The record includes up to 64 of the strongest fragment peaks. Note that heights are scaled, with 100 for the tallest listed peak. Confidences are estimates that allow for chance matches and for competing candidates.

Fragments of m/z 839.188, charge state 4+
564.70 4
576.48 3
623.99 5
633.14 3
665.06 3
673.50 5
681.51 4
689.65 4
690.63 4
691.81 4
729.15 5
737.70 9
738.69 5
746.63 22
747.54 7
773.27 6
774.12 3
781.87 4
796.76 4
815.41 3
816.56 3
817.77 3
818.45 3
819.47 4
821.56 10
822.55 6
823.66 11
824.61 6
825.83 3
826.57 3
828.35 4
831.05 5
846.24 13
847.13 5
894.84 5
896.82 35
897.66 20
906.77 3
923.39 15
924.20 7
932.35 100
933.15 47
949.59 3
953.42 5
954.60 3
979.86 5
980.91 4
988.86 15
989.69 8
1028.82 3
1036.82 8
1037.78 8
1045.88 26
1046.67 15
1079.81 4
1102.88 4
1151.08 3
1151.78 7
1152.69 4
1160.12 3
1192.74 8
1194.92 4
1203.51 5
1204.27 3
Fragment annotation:
- 816.56: y7
- 846.24: y15^2+
- 896.82: y16^2+
- 932.35: y17^2+
- 988.86: y18^2+
- 1045.88: y19^2+
- 949.59: b9
- 746.63: b14^2+
- 823.66: b16-H2O^2+
- 923.39: y17-H2O^2+ or y17-NH3^2+
Proposed peptide: KDDATAAYLSDLNLATPALEDIVHQMIGLVR [probable]
Order not fixed by the main ion series: K1-L9, S10-L12, P17-H24, Q25-R31

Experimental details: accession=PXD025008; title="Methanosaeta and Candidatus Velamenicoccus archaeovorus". The sample: run type: fraction series; organism: Methanosaeta and Candidatus Velamenicoccus archaeovorus (enrichment culture); material: cells; medium: methanogenic medium with limonene as carbon source; extract: 10 000 S pellet (10kS cells); fraction: gel slice 04. Protease used: trypsin. MS/MS on LTQ Orbitrap Velos, fragmentation by CID. Fragment masses are of low resolution, good to about 0.5 m/z.